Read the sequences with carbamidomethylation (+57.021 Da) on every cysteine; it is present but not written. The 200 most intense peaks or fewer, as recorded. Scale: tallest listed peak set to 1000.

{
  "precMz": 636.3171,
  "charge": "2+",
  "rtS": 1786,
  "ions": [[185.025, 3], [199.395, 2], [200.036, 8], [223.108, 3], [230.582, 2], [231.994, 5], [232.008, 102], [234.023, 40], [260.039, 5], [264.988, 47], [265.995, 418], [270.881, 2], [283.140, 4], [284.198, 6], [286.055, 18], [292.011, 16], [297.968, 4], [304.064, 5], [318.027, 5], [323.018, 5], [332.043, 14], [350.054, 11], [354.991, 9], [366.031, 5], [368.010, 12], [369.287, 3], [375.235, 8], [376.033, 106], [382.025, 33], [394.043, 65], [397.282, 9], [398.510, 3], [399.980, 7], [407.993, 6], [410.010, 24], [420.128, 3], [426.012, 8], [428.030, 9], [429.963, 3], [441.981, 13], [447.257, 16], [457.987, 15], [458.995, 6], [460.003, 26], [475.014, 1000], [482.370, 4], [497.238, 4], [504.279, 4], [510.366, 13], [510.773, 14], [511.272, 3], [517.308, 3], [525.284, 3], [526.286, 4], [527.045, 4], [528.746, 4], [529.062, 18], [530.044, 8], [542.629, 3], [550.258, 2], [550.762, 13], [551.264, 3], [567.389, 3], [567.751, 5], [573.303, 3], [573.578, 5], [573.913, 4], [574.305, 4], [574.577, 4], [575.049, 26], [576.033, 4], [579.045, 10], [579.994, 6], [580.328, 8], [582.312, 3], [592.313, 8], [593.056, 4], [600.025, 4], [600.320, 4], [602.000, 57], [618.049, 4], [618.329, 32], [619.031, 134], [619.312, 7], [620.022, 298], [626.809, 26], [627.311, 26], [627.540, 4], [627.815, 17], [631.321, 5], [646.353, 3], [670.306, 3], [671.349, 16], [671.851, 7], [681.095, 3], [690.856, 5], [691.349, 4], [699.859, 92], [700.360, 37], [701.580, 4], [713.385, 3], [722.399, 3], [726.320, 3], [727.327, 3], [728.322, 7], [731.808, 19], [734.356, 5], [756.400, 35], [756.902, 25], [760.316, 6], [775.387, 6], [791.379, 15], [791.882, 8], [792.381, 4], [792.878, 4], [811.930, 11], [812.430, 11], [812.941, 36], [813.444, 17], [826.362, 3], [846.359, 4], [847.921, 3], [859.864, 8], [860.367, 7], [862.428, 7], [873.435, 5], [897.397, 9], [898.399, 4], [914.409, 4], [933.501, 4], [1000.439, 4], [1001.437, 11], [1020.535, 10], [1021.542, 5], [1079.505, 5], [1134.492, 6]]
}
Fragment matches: y3 +SIR (375.235), y5 +AA (517.308), y6 +E (646.353), y7 +E (775.387), y8 +S (862.428), b5 (497.238), b8 +EEA (826.362), b9 +A (897.397), b11-H2O (1079.505), prec-H2O++ (627.311), prec-H2O++ M+1 (627.815), b9 M+1 (898.399)
Sequence: (pyro)-QGQISEEAASIR, probability 60%
Neutral mass: 1270.620 Da

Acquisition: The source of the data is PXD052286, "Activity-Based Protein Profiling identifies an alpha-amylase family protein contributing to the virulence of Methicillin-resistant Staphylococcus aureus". The material is from Staphylococcus aureus. Activity-based protein profiling was used to find active retaining glycosidases in methicillin-resistant Staphylococcus aureus as possible drug targets. Live USA300 JE2 cells were labelled with a cocktail of three biotinylated glycosidase probes or with DMSO vehicle, in three biological replicates, and the probe-bound proteins were enriched on streptavidin and identified by LC-MS/MS. Candidate enzymes were then tested by CRISPRi silencing for growth, biofilm formation and virulence. Recorded for this sample: strain: USA300 JE2; material: cells; medium: tryptic soy agar with 100 mM MgCl2; time: 24 h growth; extract: streptavidin enrichment of probe-labelled proteins. Peptides were produced with trypsin as the protease. These are CID spectra acquired on LTQ Orbitrap.